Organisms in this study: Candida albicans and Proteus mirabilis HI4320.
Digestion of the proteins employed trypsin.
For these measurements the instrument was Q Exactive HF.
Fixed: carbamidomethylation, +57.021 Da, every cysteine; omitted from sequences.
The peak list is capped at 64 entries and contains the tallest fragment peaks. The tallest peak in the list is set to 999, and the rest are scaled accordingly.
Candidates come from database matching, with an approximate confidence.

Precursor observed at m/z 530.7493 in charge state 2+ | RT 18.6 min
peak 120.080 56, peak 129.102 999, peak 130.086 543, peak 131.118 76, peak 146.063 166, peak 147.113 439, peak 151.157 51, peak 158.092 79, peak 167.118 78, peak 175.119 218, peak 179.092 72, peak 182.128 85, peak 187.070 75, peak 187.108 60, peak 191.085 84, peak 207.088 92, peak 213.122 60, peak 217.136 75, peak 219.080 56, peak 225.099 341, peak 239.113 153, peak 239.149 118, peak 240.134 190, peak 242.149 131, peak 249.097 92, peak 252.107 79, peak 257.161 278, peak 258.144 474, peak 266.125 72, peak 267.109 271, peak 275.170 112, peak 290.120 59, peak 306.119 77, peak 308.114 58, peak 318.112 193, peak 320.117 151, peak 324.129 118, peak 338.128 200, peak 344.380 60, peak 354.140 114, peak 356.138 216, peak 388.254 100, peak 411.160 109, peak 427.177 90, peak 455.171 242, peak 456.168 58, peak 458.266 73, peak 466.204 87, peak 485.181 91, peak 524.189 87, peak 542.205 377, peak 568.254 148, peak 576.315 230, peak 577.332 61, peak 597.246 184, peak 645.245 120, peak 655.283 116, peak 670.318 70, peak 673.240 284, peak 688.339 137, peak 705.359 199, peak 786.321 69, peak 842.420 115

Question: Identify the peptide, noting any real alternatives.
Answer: MSHEGMLQK (0.99)

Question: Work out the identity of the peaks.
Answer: 129.10 [y1-H2O], 130.09 [y1-NH3], 147.11 [y1], 191.09 [a2], 219.08 [b2], 257.16 [y2-H2O], 258.14 [y2-NH3], 275.17 [y2], 306.12 [int(HEG-H2O)], 318.11 [int(EGM)], 324.13 [int(HEG)], 338.13 [b3-H2O], 354.14 [int(SHE)], 356.14 [b3], 388.25 [y3], 411.16 [int(SHEG)], 455.17 [int(HEGM)], 485.18 [b4], 524.19 [b5-H2O], 542.21 [b5], 576.32 [y5], 645.25 [a6], 673.24 [b6], 688.34 [y6-NH3], 705.36 [y6], 786.32 [b7], 842.42 [y7]

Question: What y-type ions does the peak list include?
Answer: y1, y2, y3, y5, y6 and y7.

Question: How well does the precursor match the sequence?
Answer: theoretical_mz=530.7493; error=-0.1 ppm.

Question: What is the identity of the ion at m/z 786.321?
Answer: The peak at m/z 786.321 comes from b7, that is, the first 7 residues (MSHEGML), charge 1+.

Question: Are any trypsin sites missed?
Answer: The peptide contains none.